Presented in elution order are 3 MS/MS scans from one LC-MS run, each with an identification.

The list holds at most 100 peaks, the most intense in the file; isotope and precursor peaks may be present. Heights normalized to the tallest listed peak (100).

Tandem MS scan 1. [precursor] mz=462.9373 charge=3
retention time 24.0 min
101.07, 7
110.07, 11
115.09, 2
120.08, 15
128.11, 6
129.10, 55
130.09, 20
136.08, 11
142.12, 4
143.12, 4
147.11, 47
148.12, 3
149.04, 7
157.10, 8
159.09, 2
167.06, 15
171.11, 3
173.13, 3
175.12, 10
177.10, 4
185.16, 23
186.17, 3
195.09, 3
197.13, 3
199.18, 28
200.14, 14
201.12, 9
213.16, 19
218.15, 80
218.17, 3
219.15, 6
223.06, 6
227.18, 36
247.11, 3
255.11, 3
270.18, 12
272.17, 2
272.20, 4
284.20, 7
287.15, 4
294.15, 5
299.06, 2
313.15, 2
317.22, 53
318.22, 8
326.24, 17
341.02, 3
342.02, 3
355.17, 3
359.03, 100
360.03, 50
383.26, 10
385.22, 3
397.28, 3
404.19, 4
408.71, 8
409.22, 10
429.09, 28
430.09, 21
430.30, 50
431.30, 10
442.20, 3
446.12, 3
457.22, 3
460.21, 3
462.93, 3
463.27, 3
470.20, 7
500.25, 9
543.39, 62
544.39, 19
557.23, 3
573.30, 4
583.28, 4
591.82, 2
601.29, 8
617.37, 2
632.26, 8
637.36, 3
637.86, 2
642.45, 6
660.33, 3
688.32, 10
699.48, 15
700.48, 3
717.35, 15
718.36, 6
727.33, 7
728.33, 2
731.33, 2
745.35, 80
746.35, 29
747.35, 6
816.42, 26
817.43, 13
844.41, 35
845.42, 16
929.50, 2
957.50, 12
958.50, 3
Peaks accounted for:
147.11	y1 +K
218.15	y2 +A
317.22	y3 +V
430.30	y4 +L
543.39	y5 +L
272.20	y5++
642.45	y6 +V
699.48	y7 +G
637.36	y12++
385.22	b3 +LDR
500.25	b4 +D
601.29	b5 +T
688.32	b6 +S
745.35	b7 +G
844.41	b8 +V
957.50	b9 +L
129.10	y1-H2O
130.09	y1-NH3
200.14	y2-H2O
583.28	b5-H2O
727.33	b7-H2O
201.12	a2
573.30	a5
660.33	a6
717.35	a7
816.42	a8
929.50	a9
462.93	parent+++
143.12	internal-VA-CO
157.10	internal-GV
171.11	internal-VA
185.16	internal-VL-CO
199.18	internal-LL-CO
213.16	internal-VL
227.18	internal-LL
270.18	internal-GVL
284.20	internal-LVA
326.24	internal-VLL
383.26	internal-GVLL
397.28	internal-LLVA
460.21	internal-RDTS
148.12	y1 isotope
186.17	internal-VL-CO isotope
219.15	y2 isotope
318.22	y3 isotope
431.30	y4 isotope
463.27	parent+++ isotope
544.39	y5 isotope
637.86	y12++ isotope
700.48	y7 isotope
718.36	a7 isotope
728.33	b7-H2O isotope
746.35	b7 isotope
747.35	b7 2nd isotope
817.43	a8 isotope
845.42	b8 isotope
958.50	b9 isotope
Ranked matches:
- LDRDTSGVLLVAK | 99%
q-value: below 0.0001
Stretches of unproven order: D2-R3

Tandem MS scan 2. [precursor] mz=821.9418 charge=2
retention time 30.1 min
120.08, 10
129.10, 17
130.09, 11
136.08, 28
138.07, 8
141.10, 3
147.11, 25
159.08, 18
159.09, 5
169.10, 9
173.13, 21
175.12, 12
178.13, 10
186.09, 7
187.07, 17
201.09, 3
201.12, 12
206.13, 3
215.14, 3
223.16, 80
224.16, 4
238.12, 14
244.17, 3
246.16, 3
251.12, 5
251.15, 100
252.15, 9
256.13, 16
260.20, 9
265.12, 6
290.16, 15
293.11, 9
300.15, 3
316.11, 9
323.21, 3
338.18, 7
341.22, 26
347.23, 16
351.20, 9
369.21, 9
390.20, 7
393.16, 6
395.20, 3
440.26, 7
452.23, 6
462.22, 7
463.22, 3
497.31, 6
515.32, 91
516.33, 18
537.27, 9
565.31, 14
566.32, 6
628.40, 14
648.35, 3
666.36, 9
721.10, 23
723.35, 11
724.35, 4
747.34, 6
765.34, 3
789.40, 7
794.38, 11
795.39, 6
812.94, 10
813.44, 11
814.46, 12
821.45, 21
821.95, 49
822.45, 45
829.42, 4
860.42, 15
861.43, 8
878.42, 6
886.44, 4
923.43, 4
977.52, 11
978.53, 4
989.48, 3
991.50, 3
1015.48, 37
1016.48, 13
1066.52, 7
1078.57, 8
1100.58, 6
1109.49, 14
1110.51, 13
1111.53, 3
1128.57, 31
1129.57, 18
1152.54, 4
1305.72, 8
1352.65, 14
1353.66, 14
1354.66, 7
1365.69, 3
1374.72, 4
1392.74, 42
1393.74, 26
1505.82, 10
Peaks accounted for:
147.11	y1 +K
260.20	y2 +I
347.23	y3 +S
515.32	y5 +PA
628.40	y6 +I
814.46	y8 +GE
1078.57	y10 +TY
1305.72	y13 +GGL
1392.74	y14 +S
1505.82	y15 +L
251.15	b2 +HL
338.18	b3 +S
395.20	b4 +G
452.23	b5 +G
565.31	b6 +L
666.36	b7 +T
829.42	b8 +Y
886.44	b9 +G
1015.48	b10 +E
1128.57	b11 +I
129.10	y1-H2O
130.09	y1-NH3
497.31	y5-H2O
1374.72	y14-H2O
648.35	b7-H2O
1365.69	b14-H2O
223.16	a2
1100.58	a11
812.94	parent-H2O++
821.95	parent++
141.10	internal-PA-CO
159.08	internal-AS
169.10	internal-PA
173.13	internal-LS-CO
187.07	internal-GE
201.12	internal-LS
215.14	internal-LT
238.12	internal-PAS-H2O
256.13	internal-PAS
265.12	internal-TY
300.15	internal-GEI
369.21	internal-IPAS
463.22	internal-YGEI
136.08	Imm-Y
224.16	a2 isotope
252.15	b2 isotope
516.33	y5 isotope
813.44	parent-H2O++ isotope
822.45	parent++ isotope
1016.48	b10 isotope
1129.57	b11 isotope
1393.74	y14 isotope
Ranked matches:
- HLSGGLTYGEIPASIK | 99%
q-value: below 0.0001
Stretches of unproven order: P12-A13

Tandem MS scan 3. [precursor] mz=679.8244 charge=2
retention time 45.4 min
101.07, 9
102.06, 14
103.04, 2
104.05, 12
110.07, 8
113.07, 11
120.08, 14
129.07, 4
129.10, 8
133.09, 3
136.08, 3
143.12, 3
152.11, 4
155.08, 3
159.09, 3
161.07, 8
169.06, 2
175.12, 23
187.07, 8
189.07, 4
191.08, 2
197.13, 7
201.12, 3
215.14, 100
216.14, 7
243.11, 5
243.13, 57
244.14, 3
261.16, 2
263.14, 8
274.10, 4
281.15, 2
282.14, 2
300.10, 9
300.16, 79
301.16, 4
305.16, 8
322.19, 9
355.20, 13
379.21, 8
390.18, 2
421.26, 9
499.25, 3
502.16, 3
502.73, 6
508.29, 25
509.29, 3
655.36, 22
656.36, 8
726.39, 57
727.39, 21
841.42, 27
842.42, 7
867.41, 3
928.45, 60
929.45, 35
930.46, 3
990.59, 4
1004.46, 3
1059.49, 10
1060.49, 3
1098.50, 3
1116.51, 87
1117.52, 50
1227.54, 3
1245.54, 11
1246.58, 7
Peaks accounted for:
175.12	y1 +R
322.19	y2 +F
421.26	y3 +V
508.29	y4 +S
655.36	y5 +F
726.39	y6 +A
841.42	y7 +D
928.45	y8 +S
1059.49	y9 +M
1116.51	y10 +G
243.13	b2 +LE
300.16	b3 +G
305.16	y2-NH3
1098.50	y10-H2O
1227.54	y11-H2O
282.14	b3-H2O
215.14	a2
161.07	internal-GM-CO
169.06	internal-EG-H2O
187.07	internal-EG
189.07	internal-GM
274.10	internal-SDA
102.06	Imm-E
104.05	Imm-M
120.08	Imm-F
216.14	a2 isotope
244.14	b2 isotope
301.16	b3 isotope
509.29	y4 isotope
656.36	y5 isotope
727.39	y6 isotope
929.45	y8 isotope
930.46	y8 2nd isotope
1060.49	y9 isotope
1117.52	y10 isotope
Ranked matches:
- LEGMSDAFSVFR | 99%
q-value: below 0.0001
Stretches of unproven order: L1-E2

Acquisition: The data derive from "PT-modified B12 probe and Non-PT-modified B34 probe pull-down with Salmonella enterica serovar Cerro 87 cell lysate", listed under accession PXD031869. The sample material stems from Salmonella enterica subsp. enterica serovar Cerro. Pull-down of proteins from Salmonella enterica serovar Cerro 87 lysate using biotinylated DNA probes with or without phosphorothioate (PT) modification. The design compares proteins bound to the PT-modified probe (B12) with those bound to the non-PT probe (B34), which has the same sequence. Streptavidin bead pull-down with biotinylated DNA probes, SDS-PAGE, in-gel trypsin digestion, Strata X desalting, nano-LC C18 (44 min gradient), Q Exactive HCD MS/MS, Mascot search. Recorded for this sample: strain: Cerro 87; material: cell lysate pull-down; medium: LB; treatment: PT-modified DNA probe B12 pull-down. Enzyme: trypsin. Instrument for these spectra: Q Exactive.